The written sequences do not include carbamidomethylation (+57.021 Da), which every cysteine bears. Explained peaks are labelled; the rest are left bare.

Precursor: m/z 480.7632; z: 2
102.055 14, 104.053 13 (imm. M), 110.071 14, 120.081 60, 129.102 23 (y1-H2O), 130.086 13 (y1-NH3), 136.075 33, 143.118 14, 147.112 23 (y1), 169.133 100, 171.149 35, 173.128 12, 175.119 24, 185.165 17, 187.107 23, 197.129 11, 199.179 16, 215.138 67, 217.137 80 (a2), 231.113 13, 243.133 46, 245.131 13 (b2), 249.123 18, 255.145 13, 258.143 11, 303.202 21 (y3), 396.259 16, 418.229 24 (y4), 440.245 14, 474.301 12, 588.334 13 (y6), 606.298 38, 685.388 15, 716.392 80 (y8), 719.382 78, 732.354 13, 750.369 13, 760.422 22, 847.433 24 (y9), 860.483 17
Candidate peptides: {"LMGAGLDGVK": "near certain"}
Elemental formula: C41H73N11O13S
Precursor mass error: +0.9 ppm
Share of listed intensity explained: 30%
Bonds covered: 6 of 9
Precursor neutral mass: 959.512 Da
Order taken from the database: G3-A4, G5-L6, G8-V9

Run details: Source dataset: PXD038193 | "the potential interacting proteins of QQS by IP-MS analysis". Taxonomy: Arabidopsis thaliana. Conditions of this sample: material: anthers; time: flower stage 12-15; genotype: QQS overexpression (35S:QQS-Flag); extract: anti-FLAG immunoprecipitation. Cleavage enzyme: trypsin. The measurements used LTQ as the mass spectrometer and HCD for fragmentation.